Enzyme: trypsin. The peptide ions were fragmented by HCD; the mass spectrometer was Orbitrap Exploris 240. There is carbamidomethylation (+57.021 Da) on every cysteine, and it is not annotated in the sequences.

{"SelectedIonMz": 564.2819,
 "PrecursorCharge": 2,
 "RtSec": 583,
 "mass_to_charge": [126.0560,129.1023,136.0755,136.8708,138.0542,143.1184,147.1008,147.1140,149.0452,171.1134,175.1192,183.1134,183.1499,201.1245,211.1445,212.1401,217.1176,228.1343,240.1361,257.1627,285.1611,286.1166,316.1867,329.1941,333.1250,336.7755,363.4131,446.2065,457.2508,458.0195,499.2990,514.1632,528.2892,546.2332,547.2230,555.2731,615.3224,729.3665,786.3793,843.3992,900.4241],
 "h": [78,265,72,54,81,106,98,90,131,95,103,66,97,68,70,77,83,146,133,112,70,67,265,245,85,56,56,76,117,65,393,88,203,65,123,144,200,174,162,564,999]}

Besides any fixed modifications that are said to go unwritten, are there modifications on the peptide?
No modifications to list.

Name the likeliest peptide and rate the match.
GGLGGGNSAQGPR
P(correct): 0.99

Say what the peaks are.
m/z 143.1184: internal GL-CO
m/z 171.1134: internal GL
m/z 175.1192: y1
m/z 228.1343: b3
m/z 257.1627: a4
m/z 285.1611: b4
m/z 286.1166: internal GGGN
m/z 329.1941: y3
m/z 457.2508: y4
m/z 528.2892: y5
m/z 555.2731: precursor-H2O²⁺
m/z 615.3224: y6
m/z 729.3665: y7
m/z 786.3793: y8
m/z 843.3992: y9
m/z 900.4241: y10

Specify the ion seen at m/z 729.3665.
Assignment for m/z 729.3665: y7, i.e. the last 7 residues (NSAQGPR), charge 1+.

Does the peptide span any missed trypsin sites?
Missed sites: 0.